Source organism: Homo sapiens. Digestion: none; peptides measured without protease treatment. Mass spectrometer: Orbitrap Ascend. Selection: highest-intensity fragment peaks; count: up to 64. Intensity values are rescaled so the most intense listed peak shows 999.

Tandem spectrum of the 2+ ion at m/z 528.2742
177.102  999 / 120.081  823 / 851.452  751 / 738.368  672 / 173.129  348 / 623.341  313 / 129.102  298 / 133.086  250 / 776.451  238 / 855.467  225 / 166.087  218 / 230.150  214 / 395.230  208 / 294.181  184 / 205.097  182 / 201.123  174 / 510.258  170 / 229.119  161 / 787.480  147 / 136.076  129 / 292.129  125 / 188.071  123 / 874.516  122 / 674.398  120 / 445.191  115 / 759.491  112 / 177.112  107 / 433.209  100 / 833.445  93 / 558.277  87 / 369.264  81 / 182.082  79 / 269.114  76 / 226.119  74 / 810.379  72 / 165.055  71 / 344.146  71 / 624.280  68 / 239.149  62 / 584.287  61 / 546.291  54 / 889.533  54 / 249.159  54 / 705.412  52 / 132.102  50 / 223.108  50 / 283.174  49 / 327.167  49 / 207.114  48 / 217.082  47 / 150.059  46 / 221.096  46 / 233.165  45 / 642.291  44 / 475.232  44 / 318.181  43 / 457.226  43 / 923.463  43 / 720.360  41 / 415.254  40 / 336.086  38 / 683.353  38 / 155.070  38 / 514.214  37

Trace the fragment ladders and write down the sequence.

The precursor m/z of 528.2742 at charge 2+ translates to a neutral mass of 1054.534 Da.

y fragments, read from the C-terminus, starting with one water and one proton (19.018):
y1 166.087: +147.069 = F
y2 294.181: +128.094 = K
y3 395.230: +101.049 = T
y4 510.258: +115.028 = D
y5 623.341: +113.083 = L/I
y6 738.368: +115.027 = D
y7 851.452: +113.084 = L/I
Whole peptide (MH+) minus the last y ion: 204.09 = a gap (could be F + G, in either order)

b ladder, read from the N-terminal end, beginning with a proton (1.007):
b2 205.097: +204.090 = a gap (could be F + G, in either order)
b3 318.181: +113.084 = L/I
b4 433.209: +115.028 = D
b5 546.291: +113.082 = L/I

The steps fix <204.090>LDLDTKF, where a mass stands for residues that they leave open. L is written for L/I.

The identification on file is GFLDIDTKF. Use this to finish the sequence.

204.090 Da is GF, whose residues add up to 204.090.
Peptide mass: 1054.534 Da (calculated).

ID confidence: almost certain, 99%
Peak assignments:
166.09 y1
294.18 y2
395.23 y3
510.26 y4
623.34 y5
738.37 y6
851.45 y7
205.10 b2
318.18 b3
433.21 b4
546.29 b5
720.36 y6-H2O
833.45 y7-H2O
177.10 a2
201.12 int. LD-CO
217.08 int. DT
229.12 int. LD
230.15 int. TK
344.15 int. DID
445.19 int. DIDT
120.08 imm F